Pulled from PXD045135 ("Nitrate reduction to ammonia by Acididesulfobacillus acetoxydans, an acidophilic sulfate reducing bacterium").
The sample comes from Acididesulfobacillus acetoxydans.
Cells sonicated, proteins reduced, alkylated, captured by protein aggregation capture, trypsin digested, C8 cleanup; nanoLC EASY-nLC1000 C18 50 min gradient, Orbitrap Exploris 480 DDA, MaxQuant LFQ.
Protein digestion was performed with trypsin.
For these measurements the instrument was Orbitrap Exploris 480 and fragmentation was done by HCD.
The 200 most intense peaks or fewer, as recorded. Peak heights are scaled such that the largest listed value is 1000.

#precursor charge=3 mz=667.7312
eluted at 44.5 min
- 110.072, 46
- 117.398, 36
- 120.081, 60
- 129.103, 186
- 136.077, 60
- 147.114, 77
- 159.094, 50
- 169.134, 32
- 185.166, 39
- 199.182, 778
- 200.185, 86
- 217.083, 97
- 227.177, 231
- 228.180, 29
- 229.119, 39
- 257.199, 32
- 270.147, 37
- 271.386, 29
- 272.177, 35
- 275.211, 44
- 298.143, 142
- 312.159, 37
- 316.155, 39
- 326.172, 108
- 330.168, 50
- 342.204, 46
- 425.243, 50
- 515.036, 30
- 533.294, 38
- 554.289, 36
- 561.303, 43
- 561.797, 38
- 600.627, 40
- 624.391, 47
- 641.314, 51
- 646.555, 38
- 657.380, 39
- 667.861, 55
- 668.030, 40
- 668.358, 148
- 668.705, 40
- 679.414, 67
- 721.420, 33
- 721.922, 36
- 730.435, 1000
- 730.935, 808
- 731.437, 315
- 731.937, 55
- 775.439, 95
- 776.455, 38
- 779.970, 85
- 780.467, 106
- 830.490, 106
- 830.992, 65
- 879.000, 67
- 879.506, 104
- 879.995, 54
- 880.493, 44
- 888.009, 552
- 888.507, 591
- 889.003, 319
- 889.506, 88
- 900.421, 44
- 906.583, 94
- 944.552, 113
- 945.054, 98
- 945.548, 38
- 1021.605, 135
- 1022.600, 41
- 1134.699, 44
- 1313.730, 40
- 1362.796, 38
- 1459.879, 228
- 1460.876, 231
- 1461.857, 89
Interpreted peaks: 147.114 y1 +K | 275.211 y2 +K | 679.414 y6 | 906.583 y8 +KV | 1021.605 y9 +D | 1134.699 y10 +I | 624.391 y11++ +L | 1362.796 y12 +D | 1459.879 y13 +P | 730.435 y13++ | 779.970 y14++ +V | 830.490 y15++ +T | 888.009 y16++ +D | 944.552 y17++ +I | 227.177 b2 +II | 342.204 b3 +D | 129.103 y1-H2O | 257.199 y2-H2O | 721.420 y13-H2O++ | 721.922 y13-NH3++ | 879.000 y16-H2O++ | 879.506 y16-NH3++ | 425.243 b4-H2O | 199.182 a2 | 217.083 internal DT | 229.119 internal ID | 298.143 internal DTV-H2O | 312.159 internal VPD | 316.155 internal DTV | 326.172 internal PDL | 330.168 internal IDT | 554.289 internal PDLID | 120.081 immonium F | 200.185 a2 13C | 228.180 b2 13C | 730.935 y13++ 13C | 731.437 y13++ 13C2 | 731.937 y13++ 13C3 | 780.467 y14++ 13C | 830.992 y15++ 13C | 888.507 y16++ 13C | 889.003 y16++ 13C2 | 889.506 y16++ 13C3 | 945.054 y17++ 13C | 945.548 y17++ 13C2 | 1022.600 y9 13C | 1460.876 y13 13C
Interpretation: IIDTVPDLIDKVSGLFKK
Certainty: confident, 99%
Modifications: none
Formula: C93H157N21O27
Intensity explained: 85%
Bonds covered: 13 of 17
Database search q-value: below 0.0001
Protein: Spore_ytfJ: sporulation protein YtfJ (DEACI_2572, A0A8S0X5Z0)
Residues: 116-133
Precursor neutral mass: 2000.172 Da
Residues whose order the peaks leave open: K11-V12, S13-F16